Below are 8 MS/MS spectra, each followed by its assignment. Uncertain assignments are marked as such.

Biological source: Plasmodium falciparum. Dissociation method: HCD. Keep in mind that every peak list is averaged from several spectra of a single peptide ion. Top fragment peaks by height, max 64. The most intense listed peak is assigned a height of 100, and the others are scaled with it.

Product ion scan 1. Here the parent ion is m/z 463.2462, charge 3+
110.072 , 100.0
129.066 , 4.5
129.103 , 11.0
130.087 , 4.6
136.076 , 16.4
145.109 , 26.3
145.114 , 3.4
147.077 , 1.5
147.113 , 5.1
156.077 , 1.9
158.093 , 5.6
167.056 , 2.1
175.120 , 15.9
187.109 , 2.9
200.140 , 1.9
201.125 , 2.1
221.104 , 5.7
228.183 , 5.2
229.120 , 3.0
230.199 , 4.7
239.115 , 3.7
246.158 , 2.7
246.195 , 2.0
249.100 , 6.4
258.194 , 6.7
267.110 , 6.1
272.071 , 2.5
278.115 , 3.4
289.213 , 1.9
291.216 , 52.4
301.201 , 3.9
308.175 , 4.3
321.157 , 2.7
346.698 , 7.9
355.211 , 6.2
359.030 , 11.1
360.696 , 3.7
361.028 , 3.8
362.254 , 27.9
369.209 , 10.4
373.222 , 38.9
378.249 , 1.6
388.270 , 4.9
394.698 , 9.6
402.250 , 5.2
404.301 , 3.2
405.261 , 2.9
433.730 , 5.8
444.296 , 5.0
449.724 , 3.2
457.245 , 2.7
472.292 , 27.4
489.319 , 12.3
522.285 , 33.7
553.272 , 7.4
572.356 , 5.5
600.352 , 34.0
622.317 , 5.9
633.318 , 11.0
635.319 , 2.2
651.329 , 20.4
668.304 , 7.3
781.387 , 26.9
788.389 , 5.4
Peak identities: 110.072 = imm H, 145.109 = whole tag, 230.199 = a1, 239.115 = internal-HE-CO, 249.100 = internal-HE-H2O, 258.194 = b1, 267.110 = internal-HE, 291.216 = y1, 355.211 = b2-H2O, 360.696 = b5-NH3++, 362.254 = y2, 369.209 = b5++, 373.222 = b2, 394.698 = y5++, 433.730 = b6++, 444.296 = a3, 449.724 = y6-H2O++, 457.245 = precursor-H2O+++, 472.292 = b3, 522.285 = y3, 572.356 = a4, 600.352 = b4, 633.318 = y4-H2O, 651.329 = y4, 788.389 = y5
Likeliest peptide: [iTRAQ4plex]-IDVQHEC[Carbamidomethyl]AK[iTRAQ4plex] (prob. 99%)
Elemental formula: C53[13C]6H98N16[15N]2O18S

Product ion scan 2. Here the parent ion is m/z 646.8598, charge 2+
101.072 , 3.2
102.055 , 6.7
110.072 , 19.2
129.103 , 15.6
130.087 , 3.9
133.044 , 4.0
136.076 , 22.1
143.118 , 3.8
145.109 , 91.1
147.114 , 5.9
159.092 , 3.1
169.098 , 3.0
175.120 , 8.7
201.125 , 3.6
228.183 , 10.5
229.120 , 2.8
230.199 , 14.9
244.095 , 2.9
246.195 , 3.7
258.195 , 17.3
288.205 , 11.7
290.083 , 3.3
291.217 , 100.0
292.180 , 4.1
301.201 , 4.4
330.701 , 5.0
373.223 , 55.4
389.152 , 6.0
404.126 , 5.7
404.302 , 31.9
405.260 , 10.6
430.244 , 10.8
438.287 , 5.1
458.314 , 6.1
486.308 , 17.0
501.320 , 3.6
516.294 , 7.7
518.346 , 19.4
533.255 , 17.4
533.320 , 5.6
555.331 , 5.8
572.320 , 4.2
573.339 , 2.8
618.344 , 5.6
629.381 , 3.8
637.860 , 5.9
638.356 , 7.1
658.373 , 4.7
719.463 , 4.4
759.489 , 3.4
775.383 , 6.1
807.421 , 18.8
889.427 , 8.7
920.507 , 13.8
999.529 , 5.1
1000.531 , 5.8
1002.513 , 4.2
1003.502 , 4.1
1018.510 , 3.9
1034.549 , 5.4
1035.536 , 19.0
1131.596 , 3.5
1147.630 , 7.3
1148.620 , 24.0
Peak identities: 102.055 = imm E, 133.044 = imm C(cam), 145.109 = whole tag, 201.125 = internal-DL-CO, 229.120 = internal-DL, 230.199 = a1, 244.095 = internal-EN, 258.195 = b1, 290.083 = internal-C[Carbamidomethyl]E, 291.217 = y1, 373.223 = b2, 389.152 = internal-DLC[Carbamidomethyl], 404.126 = internal-C[Carbamidomethyl]EN, 404.302 = y2, 458.314 = a3, 486.308 = b3, 501.320 = y3-NH3, 518.346 = y3, 629.381 = y4-H2O, 637.860 = precursor-H2O++, 638.356 = precursor-NH3++, 775.383 = b5, 807.421 = y5, 889.427 = b6, 920.507 = y6, 1002.513 = b7, 1003.502 = b7 M+1, 1018.510 = y7-NH3, 1035.536 = y7
Likeliest peptide: [iTRAQ4plex]-LDLC[Carbamidomethyl]ENLK[iTRAQ4plex] (prob. 99%)
Elemental formula: C50[13C]6H97N13[15N]2O17S

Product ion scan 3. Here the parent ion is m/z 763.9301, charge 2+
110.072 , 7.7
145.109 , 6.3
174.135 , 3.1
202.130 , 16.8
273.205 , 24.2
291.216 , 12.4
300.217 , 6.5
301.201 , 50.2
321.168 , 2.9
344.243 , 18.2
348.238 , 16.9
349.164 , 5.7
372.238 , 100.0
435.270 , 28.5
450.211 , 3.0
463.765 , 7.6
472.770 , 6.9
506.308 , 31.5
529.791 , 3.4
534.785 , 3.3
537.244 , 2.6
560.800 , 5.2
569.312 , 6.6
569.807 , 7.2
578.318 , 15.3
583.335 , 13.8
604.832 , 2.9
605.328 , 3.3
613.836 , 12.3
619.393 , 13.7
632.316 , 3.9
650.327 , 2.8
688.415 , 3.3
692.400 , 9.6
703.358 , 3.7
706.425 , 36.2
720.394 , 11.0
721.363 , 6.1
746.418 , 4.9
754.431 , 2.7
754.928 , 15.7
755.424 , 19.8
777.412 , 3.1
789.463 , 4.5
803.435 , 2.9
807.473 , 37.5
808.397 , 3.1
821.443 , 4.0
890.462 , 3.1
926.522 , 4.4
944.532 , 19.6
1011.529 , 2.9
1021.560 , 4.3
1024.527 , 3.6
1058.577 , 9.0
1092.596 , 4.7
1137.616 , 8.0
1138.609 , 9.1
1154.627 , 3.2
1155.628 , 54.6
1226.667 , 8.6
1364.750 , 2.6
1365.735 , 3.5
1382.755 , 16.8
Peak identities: 110.072 = imm H, 145.109 = whole tag, 174.135 = a1, 202.130 = b1, 273.205 = a2, 291.216 = y1, 301.201 = b2, 344.243 = a3, 348.238 = y2, 349.164 = internal-PNH, 372.238 = b3, 435.270 = y3, 450.211 = internal-PNHT, 463.765 = y8-H2O++, 472.770 = y8++, 506.308 = y4, 529.791 = y9++, 537.244 = internal-PNHTS, 569.312 = y10-H2O++, 569.807 = y10-NH3++, 578.318 = y10++, 583.335 = b5, 604.832 = y11-H2O++, 605.328 = y11-NH3++, 613.836 = y11++, 619.393 = y5, 650.327 = internal-PNHTSL, 688.415 = y6-H2O, 692.400 = a6, 706.425 = y6, 720.394 = b6, 754.928 = precursor-H2O++, 755.424 = precursor-NH3++, 789.463 = y7-H2O, 803.435 = b7-H2O, 807.473 = y7, 821.443 = b7, 890.462 = b8-H2O, 926.522 = y8-H2O, 944.532 = y8, 1021.560 = b9, 1058.577 = y9, 1092.596 = b10, 1137.616 = y10-H2O, 1138.609 = y10-NH3, 1155.628 = y10, 1226.667 = y11
Likeliest peptide: [iTRAQ4plex]-GVAPNHTSLASGK[iTRAQ4plex] (prob. 99%)
Elemental formula: C60[13C]6H111N19[15N]2O20

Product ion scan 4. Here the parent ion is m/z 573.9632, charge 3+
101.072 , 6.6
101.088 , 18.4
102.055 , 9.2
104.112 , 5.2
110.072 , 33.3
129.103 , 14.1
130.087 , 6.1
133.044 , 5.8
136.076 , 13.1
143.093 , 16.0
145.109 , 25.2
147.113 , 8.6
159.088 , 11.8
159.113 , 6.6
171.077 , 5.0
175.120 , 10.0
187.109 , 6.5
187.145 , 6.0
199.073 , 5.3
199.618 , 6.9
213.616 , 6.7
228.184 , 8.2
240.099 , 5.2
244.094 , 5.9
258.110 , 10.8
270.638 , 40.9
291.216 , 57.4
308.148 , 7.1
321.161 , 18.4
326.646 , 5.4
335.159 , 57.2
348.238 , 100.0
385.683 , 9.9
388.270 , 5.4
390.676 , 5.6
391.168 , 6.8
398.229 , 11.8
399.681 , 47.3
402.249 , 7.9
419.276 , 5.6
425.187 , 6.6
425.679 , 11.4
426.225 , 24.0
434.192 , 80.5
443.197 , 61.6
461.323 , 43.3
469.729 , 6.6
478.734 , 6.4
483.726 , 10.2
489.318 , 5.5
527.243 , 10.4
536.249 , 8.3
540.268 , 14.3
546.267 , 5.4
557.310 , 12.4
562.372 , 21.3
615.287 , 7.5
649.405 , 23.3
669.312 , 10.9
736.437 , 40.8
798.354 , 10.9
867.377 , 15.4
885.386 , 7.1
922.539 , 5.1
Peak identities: 102.055 = imm E, 110.072 = imm H, 145.109 = whole tag, 159.113 = internal-SV-CO, 187.109 = internal-SV, 213.616 = b3++, 244.094 = internal-NE, 270.638 = b4++, 291.216 = y1, 326.646 = b5-NH3++, 335.159 = b5++, 348.238 = y2, 390.676 = b6-H2O++, 391.168 = b6-NH3++, 398.229 = a3, 399.681 = b6++, 426.225 = b3, 434.192 = b7-H2O++, 443.197 = b7++, 461.323 = y3, 483.726 = b8-H2O++, 527.243 = b9-H2O++, 536.249 = b9++, 540.268 = b4, 562.372 = y4, 649.405 = y5, 669.312 = b5, 736.437 = y6, 798.354 = b6, 867.377 = b7-H2O, 885.386 = b7, 922.539 = y8
Likeliest peptide: [iTRAQ4plex]-GSHNEESVSSTLGK[iTRAQ4plex] (prob. 99%)
Elemental formula: C65[13C]6H118N20[15N]2O27

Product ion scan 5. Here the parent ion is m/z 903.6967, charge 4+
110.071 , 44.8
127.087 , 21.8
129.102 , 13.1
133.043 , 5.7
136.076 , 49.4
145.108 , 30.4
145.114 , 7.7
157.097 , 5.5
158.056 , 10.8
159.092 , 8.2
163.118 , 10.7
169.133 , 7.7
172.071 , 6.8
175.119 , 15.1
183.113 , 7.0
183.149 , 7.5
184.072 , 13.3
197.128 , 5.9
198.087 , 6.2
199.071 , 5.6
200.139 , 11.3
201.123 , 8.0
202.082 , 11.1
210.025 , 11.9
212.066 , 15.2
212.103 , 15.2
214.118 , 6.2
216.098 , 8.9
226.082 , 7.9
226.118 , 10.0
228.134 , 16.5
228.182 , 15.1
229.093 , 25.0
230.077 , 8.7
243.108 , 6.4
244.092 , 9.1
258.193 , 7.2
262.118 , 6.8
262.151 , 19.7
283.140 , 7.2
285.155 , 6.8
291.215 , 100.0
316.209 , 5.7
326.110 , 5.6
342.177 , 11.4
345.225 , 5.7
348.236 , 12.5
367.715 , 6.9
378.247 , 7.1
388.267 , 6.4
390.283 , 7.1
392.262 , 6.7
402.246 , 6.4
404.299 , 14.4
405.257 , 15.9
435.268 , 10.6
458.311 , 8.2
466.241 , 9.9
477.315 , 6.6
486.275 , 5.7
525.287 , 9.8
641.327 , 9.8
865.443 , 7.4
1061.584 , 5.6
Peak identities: 145.108 = whole tag, 159.092 = imm W, 175.119 = y1, 262.151 = y2, 367.715 = b3++, 525.287 = b6++
Likeliest peptide: [iTRAQ4plex]-K[iTRAQ4plex]MWISDSFNSESGSVVLNDTSK[iTRAQ4plex]NFEDSR (prob. 60%)

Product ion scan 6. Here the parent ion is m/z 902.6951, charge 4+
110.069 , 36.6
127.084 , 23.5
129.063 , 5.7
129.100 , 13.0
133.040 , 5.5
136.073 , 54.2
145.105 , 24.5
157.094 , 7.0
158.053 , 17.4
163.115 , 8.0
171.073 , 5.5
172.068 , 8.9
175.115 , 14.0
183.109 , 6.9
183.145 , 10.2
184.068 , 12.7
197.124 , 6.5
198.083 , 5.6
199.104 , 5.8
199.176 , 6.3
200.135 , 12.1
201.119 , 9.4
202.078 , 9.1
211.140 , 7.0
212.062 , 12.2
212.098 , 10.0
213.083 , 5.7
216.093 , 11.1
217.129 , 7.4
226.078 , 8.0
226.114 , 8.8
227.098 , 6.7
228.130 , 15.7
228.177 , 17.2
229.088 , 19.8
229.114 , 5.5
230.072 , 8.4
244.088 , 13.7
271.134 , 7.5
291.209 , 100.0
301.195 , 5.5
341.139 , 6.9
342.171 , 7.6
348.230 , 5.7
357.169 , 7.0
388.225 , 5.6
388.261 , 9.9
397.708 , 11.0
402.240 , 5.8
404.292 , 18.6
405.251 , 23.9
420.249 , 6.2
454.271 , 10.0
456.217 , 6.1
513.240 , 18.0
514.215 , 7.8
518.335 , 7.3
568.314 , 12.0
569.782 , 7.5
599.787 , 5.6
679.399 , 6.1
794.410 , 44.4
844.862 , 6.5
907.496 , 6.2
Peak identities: 136.073 = imm Y, 145.105 = whole tag, 291.209 = y1, 341.139 = internal-PEN, 342.171 = internal-NNI, 397.708 = b4++, 454.271 = y2, 456.217 = internal-NNNI, 568.314 = y3, 599.787 = b8++, 679.399 = b3, 794.410 = b4, 844.862 = b12++, 907.496 = y6
Likeliest peptide: [iTRAQ4plex]-K[iTRAQ4plex]FDDSTTDNNM[Oxidation]DPFSNNNIIILPENYK[iTRAQ4plex] (prob. 90%)
Elemental formula: C149[13C]9H243N38[15N]3O53S

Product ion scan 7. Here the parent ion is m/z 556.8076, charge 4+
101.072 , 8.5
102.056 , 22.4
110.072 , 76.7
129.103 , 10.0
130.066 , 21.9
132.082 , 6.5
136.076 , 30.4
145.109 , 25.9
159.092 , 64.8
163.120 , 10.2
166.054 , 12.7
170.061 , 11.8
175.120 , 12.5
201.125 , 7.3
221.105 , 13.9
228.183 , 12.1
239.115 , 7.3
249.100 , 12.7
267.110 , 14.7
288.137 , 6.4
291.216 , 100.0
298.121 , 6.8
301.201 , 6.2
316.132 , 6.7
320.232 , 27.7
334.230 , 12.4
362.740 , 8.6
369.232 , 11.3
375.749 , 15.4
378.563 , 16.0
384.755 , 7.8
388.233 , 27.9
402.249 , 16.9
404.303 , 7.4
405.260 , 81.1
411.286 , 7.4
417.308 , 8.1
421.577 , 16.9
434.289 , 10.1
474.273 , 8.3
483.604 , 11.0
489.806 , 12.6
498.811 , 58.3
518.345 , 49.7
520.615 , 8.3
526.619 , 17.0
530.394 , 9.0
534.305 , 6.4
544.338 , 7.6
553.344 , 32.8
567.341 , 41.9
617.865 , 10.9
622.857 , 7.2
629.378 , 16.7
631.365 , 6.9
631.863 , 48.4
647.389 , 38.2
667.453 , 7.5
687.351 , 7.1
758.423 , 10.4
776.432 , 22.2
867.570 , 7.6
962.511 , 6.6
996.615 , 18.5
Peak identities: 102.056 = imm E, 110.072 = imm H, 145.109 = whole tag, 159.092 = imm W, 201.125 = internal-TV, 221.105 = internal-HT-H2O, 239.115 = internal-HT, 249.100 = internal-EH-H2O, 267.110 = internal-EH, 288.137 = internal-EW-CO, 291.216 = y1, 298.121 = internal-EW-H2O, 316.132 = internal-EW, 334.230 = b3++, 375.749 = b4-H2O++, 378.563 = b7+++, 384.755 = b4++, 388.233 = y2-NH3, 405.260 = y2, 417.308 = b1, 421.577 = b8+++, 434.289 = b5++, 483.604 = b9+++, 489.806 = b6-H2O++, 498.811 = b6++, 518.345 = y3, 526.619 = b10+++, 530.394 = b2, 567.341 = b7++, 622.857 = b8-H2O++, 629.378 = y4-H2O, 631.863 = b8++, 647.389 = y4, 667.453 = b3, 758.423 = y5-H2O, 776.432 = y5, 867.570 = b5, 962.511 = y6, 996.615 = b6
Likeliest peptide: [iTRAQ4plex]-K[iTRAQ4plex]IHTVEHEWEELNK[iTRAQ4plex] (prob. 99%)
Elemental formula: C92[13C]9H158N25[15N]3O28

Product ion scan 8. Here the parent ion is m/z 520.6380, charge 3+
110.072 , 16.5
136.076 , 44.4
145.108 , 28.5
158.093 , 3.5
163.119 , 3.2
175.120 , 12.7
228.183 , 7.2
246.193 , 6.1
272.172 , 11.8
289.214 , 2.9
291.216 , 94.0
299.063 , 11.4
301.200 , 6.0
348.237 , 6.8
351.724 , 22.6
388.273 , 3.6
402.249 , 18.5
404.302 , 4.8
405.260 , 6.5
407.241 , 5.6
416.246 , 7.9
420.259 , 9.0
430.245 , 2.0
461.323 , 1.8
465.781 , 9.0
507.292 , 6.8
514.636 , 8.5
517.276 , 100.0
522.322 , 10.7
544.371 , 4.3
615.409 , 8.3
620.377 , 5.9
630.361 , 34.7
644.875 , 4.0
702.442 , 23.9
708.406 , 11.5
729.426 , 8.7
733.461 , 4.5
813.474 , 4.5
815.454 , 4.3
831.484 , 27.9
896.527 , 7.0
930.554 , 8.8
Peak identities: 145.108 = whole tag, 158.093 = y1-NH3, 175.120 = y1, 272.172 = y2, 351.724 = y5++, 402.249 = b3, 407.241 = y6-H2O++, 416.246 = y6++, 465.781 = y7++, 514.636 = precursor-H2O+++, 517.276 = b4, 522.322 = y8++, 544.371 = y3, 615.409 = y4, 630.361 = b5, 644.875 = b10++, 702.442 = y5, 729.426 = b6, 813.474 = y6-H2O, 831.484 = y6, 930.554 = y7
Likeliest peptide: [iTRAQ4plex]-GSIDIVESAK[iTRAQ4plex]PR (prob. 99%)
Elemental formula: C62[13C]6H118N18[15N]2O21